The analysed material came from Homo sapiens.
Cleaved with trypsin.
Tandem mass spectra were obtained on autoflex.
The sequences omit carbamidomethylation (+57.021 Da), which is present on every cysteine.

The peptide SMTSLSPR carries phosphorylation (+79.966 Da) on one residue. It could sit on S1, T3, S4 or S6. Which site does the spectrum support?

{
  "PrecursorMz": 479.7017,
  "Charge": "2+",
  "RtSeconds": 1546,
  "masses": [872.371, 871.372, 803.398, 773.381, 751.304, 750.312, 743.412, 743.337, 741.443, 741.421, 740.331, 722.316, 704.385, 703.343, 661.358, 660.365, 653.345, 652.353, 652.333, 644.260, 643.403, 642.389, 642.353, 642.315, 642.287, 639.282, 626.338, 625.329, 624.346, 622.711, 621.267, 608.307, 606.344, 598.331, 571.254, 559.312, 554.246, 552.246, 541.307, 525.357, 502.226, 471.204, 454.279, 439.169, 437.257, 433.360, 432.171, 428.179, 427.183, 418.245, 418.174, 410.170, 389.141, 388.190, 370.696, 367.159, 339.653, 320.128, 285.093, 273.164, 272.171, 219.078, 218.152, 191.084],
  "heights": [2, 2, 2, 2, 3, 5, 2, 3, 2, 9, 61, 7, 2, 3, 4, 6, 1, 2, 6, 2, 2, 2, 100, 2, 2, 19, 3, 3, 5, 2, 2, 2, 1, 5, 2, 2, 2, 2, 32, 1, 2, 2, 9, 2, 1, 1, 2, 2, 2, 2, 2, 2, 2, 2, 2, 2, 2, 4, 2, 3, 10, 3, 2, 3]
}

The modification is placed on S6, which gives SMTSLS[+79.9663]PR. Take y3 at 439.169 and y4 at 552.246: this evidence fits S6 and not S4. The site that agrees with b3 at 320.128, y4 at 552.246 and y5 at 639.282 is S6 and not T3. ion(s): b3 at 320.128, y5 at 639.282 and y6 at 740.331 | fits: S6 | does not fit: S1.

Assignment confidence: 99%
Peak annotations: a2 at 191.084, b2 at 219.078, y2 at 272.171, b3 at 320.128, b4-H2O at 389.141, y7-H2O++ at 427.183, y3 at 439.169, y4-H3PO4 at 454.279, b5-H2O at 502.226, y5-H3PO4 at 541.307, y4 at 552.246, y5-H2O at 621.267, y5 at 639.282, y6-H3PO4 at 642.353, y6-H2O at 722.316, y6 at 740.331, y7 at 871.372, y7 13C at 872.371